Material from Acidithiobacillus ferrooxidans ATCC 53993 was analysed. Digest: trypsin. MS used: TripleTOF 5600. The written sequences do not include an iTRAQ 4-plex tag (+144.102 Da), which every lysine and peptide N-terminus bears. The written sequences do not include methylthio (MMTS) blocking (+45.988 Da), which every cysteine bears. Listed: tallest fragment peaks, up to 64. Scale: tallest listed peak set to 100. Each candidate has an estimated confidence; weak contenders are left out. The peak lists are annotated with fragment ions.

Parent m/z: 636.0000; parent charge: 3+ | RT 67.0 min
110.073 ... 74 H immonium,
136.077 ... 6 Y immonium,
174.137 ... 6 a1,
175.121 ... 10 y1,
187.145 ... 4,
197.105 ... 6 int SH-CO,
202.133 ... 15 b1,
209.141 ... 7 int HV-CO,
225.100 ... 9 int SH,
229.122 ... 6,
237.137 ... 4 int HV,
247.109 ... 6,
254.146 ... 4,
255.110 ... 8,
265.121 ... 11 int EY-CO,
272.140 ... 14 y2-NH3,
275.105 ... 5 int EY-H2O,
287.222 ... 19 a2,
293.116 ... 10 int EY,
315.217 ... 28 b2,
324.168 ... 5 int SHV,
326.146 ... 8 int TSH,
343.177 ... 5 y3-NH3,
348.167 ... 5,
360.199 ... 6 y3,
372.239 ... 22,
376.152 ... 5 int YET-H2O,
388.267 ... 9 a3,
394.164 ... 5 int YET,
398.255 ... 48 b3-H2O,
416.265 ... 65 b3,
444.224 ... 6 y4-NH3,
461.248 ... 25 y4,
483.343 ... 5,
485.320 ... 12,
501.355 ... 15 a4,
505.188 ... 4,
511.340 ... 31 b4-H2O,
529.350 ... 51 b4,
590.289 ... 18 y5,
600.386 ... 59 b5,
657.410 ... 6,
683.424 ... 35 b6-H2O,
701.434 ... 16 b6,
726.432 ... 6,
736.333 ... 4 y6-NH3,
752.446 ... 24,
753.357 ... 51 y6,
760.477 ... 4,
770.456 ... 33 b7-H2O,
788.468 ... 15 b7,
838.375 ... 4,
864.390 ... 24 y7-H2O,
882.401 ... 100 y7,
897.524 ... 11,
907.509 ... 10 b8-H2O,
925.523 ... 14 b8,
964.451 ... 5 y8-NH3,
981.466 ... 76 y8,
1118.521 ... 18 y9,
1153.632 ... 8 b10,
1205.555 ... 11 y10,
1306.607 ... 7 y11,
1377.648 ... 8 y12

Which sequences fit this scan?
GITIATSHVEYETANR
Match probability: 99%

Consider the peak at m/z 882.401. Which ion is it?
m/z 882.401 represents y7, namely the last 7 residues (EYETANR), charge 1+.

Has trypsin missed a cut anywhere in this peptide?
Count: 0.